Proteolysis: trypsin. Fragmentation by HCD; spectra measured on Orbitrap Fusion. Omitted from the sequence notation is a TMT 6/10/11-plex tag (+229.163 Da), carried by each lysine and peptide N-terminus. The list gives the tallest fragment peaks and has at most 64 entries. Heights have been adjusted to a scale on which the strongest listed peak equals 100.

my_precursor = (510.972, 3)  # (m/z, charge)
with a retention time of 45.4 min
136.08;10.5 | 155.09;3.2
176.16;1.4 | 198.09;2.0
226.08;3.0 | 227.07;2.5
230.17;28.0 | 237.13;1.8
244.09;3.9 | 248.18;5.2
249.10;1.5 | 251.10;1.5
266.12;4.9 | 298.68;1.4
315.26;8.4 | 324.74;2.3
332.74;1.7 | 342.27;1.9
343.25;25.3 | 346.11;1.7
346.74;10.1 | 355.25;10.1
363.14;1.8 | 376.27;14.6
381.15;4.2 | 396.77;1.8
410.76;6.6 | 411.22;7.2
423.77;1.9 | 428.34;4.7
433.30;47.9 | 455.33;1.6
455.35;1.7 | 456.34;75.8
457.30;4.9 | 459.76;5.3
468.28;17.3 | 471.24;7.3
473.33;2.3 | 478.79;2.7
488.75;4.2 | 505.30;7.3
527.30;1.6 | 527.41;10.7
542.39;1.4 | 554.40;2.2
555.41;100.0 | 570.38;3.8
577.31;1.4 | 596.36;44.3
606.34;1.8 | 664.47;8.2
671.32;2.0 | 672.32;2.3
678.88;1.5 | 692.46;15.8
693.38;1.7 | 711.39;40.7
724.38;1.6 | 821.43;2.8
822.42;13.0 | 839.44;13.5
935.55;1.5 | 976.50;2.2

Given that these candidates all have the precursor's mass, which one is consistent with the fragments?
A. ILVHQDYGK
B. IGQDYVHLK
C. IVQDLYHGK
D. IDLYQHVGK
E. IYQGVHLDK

A
Matches (b and y ions) = 16 for A, 2 for B, 4 for C, 3 for D and 2 for E.

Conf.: firm
Identified fragments: 555.41 (b_3) | 456.34 (b_2) | 433.30 (y_2) | 596.36 (y_3) | 711.39 (y_4) | 230.17 (cleaved tag) | 343.25 (b_1) | 468.28 (b_6++) | 692.46 (b_4) | 376.27 (y_1) | 839.44 (y_5) | 822.42 (y_5-NH3) | 527.41 (a_3) | 136.08 (imm Y) | 346.74 (b_4++) | 315.26 (a_1) | 664.47 (a_4) | 505.30 (prec-NH3+++) | 411.22 (y_5-H2O++) | 410.76 (b_5++) | 459.76 (b_6-NH3++) | 266.12 (internal-HQ) | 428.34 (a_2) | 488.75 (y_6++) | 381.15 (internal-HQD) | 244.09 (internal-QD) | 821.43 (y_5-H2O) | 976.50 (y_6) | 237.13 (internal-VH) | 693.38 (y_4-H2O) | 935.55 (b_6) | 298.68 (y_3++)